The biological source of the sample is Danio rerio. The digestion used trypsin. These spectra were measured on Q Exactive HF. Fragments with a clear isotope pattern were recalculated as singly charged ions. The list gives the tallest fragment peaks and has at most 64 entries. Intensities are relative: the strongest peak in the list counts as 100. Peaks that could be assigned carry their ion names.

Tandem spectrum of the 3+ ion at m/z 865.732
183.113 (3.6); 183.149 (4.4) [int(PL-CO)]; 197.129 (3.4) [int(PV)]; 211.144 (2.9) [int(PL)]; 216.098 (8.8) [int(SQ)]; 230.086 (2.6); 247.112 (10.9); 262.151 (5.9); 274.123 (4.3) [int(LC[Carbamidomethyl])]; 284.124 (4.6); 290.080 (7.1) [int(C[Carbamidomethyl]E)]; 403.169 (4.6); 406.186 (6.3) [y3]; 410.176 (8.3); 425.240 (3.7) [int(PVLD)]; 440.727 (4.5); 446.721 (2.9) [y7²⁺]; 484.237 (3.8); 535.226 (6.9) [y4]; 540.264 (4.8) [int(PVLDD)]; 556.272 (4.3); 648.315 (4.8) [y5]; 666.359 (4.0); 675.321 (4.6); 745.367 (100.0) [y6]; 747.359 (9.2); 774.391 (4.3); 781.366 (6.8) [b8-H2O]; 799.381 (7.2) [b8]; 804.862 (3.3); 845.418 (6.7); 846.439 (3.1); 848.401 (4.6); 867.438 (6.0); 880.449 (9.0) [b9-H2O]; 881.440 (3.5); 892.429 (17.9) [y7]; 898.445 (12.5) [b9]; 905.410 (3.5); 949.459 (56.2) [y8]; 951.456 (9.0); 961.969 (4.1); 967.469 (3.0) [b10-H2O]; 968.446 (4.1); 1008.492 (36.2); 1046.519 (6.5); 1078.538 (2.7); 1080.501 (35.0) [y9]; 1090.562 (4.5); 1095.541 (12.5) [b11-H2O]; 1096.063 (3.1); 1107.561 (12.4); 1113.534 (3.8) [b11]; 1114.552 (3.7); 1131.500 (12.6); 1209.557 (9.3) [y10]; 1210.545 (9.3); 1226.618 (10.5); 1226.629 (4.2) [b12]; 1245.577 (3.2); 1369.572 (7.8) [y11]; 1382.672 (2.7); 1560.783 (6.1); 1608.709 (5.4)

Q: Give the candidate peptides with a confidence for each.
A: APVLDDSTVSQLC[Carbamidomethyl]EMGFPLEAC[Carbamidomethyl]R (prob. 0.99)

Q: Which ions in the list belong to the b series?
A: b8, b9, b11 and b12.

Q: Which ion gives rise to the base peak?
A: Identity of m/z 745.367: y6 - the last 6 residues (PLEACR), charge 1+.

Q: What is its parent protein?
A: Ubiquitin carboxyl-terminal hydrolase (usp5, Q4V973), residues 630 to 652.